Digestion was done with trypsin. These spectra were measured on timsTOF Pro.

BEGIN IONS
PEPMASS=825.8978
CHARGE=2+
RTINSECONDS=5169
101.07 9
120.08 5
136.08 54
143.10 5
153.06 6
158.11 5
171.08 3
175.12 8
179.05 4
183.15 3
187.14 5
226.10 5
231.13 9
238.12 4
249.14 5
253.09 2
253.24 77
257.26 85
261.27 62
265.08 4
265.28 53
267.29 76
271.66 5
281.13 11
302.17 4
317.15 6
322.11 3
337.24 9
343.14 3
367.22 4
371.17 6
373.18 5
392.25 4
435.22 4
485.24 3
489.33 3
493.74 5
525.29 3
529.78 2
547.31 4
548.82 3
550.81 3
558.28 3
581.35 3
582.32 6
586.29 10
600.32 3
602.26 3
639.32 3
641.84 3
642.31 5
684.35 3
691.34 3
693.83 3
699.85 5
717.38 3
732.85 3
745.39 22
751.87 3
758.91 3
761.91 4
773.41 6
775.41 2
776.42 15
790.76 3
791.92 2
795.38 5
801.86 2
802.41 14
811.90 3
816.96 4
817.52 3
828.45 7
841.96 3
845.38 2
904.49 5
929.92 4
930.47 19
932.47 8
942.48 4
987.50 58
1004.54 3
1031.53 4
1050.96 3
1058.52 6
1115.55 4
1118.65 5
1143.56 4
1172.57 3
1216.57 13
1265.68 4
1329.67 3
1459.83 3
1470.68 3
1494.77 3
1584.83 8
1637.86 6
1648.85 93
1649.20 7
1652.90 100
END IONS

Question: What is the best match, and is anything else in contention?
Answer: {"(tmtpro)-GYGYGQGAGTLSTD": 0.99}

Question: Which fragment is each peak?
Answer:
101.07,immonium Q
136.08,immonium Y
525.29,b2+
582.32,b3+
745.39,b4+
802.41,b5+
930.47,b6+
987.50,b7+
1058.52,b8+
1115.55,b9+
1216.57,b10+
1329.67,b11+